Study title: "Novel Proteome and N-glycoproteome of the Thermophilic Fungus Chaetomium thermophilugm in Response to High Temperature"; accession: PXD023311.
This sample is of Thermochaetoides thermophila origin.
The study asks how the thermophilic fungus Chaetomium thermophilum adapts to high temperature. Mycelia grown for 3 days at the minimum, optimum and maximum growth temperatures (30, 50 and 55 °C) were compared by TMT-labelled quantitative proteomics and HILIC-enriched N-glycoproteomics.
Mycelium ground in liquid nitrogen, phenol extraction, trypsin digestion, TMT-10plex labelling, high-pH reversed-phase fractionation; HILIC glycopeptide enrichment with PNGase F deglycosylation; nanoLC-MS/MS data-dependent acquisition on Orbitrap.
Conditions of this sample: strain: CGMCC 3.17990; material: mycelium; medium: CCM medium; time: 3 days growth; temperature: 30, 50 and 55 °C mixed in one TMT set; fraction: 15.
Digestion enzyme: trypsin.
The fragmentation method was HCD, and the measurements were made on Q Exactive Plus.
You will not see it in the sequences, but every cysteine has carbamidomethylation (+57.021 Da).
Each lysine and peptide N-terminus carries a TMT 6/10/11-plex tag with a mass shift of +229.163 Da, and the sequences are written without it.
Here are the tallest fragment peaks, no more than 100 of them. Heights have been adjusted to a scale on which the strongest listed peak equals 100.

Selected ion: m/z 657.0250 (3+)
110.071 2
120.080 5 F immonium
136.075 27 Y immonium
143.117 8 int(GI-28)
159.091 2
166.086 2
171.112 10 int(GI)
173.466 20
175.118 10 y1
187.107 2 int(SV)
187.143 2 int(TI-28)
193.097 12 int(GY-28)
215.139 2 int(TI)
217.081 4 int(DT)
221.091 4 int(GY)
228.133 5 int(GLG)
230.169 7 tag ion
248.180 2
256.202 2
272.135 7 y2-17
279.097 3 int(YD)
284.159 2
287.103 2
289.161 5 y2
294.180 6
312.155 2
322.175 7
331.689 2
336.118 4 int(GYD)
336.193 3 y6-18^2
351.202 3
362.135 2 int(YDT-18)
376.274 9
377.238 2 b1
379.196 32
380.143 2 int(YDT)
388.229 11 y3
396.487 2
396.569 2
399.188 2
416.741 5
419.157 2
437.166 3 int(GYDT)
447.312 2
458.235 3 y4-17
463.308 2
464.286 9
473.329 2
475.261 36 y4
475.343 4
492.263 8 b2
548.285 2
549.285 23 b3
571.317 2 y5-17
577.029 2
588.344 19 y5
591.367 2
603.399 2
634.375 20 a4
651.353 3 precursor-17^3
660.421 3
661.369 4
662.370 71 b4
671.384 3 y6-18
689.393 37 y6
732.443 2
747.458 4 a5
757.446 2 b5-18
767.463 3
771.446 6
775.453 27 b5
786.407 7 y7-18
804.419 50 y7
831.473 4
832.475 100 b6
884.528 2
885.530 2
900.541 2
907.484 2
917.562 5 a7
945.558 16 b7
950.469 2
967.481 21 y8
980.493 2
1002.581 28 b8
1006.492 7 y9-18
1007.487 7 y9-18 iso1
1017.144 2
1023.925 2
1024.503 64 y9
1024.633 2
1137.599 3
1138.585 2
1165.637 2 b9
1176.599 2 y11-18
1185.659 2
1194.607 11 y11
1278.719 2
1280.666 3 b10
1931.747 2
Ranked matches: {"FDGILGLGYDTISVNR": 0.99}
PTMs: only the fixed ones
Calculated mass: 1968.0519 Da
Share of listed intensity explained: 80%
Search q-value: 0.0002
Source protein: Aspartic-type endopeptidase-like protein (CTHT_0016370, G0S288)
Organism: Chaetomium thermophilum
Measured neutral mass: 1968.053 Da
Order taken from the database: none